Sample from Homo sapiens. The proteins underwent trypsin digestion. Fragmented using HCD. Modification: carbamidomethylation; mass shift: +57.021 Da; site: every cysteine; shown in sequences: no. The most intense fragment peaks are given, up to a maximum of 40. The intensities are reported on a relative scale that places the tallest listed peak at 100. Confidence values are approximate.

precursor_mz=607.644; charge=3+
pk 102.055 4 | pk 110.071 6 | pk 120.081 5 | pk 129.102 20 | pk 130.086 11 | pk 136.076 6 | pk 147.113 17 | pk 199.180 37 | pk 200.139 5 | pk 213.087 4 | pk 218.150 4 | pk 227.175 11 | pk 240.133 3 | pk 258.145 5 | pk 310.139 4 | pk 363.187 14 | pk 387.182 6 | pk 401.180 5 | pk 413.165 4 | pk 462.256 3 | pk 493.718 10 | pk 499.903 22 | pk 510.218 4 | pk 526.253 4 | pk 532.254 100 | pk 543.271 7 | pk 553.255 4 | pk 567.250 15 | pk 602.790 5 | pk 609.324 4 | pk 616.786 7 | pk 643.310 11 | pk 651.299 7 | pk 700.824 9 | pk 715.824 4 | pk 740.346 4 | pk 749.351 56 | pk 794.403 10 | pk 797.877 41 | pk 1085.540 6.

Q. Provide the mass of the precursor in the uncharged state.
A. Neutral mass = 3 × (m/z − 1.00728) = 1819.910 Da.

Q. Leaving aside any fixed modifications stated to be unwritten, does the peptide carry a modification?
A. No, none.

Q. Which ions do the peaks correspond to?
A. 147.113 = y1, 363.187 = y3, 462.256 = y4, 609.324 = y5, 794.403 = y7, 1085.540 = y10, 543.271 = y10++, 643.310 = y12++, 700.824 = y13++, 749.351 = y14++, 499.903 = y14+++, 797.877 = y15++, 532.254 = y15+++, 227.175 = b2, 129.102 = y1-H2O, 130.086 = y1-NH3, 258.145 = y2-H2O, 740.346 = y14-H2O++, 199.180 = a2, 213.087 = int PD, 310.139 = int PPD, 413.165 = int PDAE, 510.218 = int PPDAE, 102.055 = imm(E), 110.071 = imm(H), 120.081 = imm(F)

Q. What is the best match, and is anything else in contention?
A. {"LLPPDAEGPHGQFVSEK": "99%"}